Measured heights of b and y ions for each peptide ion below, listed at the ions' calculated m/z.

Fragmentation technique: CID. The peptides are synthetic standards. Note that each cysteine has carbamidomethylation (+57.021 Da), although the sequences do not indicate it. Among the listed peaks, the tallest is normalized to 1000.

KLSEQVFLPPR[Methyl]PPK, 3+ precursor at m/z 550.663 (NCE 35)
• 171.113 30 (y3²⁺)
• 229.634 10 (b4²⁺)
• 244.166 10 (y2)
• 304.698 50 (y5²⁺)
• 329.218 30 (b3)
• 341.218 30 (y3)
• 343.198 30 (b6²⁺)
• 353.224 500 (y6²⁺)
• 409.766 80 (y7²⁺)
• 416.732 100 (b7²⁺)
• 458.261 60 (b4)
• 473.274 90 (b8²⁺)
• 483.300 50 (y8²⁺)
• 511.335 20 (y4)
• 521.800 70 (b9²⁺)
• 532.834 280 (y9²⁺)
• 570.327 30 (b10²⁺)
• 586.320 60 (b5)
• 596.864 30 (y10²⁺)
• 608.388 230 (y5)
• 655.385 30 (b11²⁺)
• 661.385 10 (y11²⁺)
• 685.388 210 (b6)
• 703.911 40 (b12²⁺)
• 705.441 1000 (y6)
• 752.438 40 (b13²⁺)
• 761.443 260 (y13²⁺)
• 818.525 90 (y7)
• 832.456 320 (b7)
• 945.540 200 (b8)
• 965.593 20 (y8)

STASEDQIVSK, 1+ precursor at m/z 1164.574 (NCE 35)
• 333.213 58 (y3)
• 347.156 23 (b4)
• 446.297 314 (y4)
• 476.199 128 (b5)
• 574.356 988 (y5)
• 591.226 256 (b6)
• 689.383 628 (y6)
• 719.284 442 (b7)
• 818.425 384 (y7)
• 832.368 1000 (b8)
• 905.457 604 (y8)
• 931.437 604 (b9)
• 976.495 477 (y9)
• 1018.469 279 (b10)
• 1077.542 47 (y10)

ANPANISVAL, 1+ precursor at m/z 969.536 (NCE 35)
• 283.140 30 (b3)
• 468.220 40 (b5)
• 502.324 20 (y5)
• 581.304 310 (b6)
• 616.366 10 (y6)
• 668.336 80 (b7)
• 687.404 10 (y7)
• 767.405 1000 (b8)
• 784.456 290 (y8)
• 838.442 690 (b9)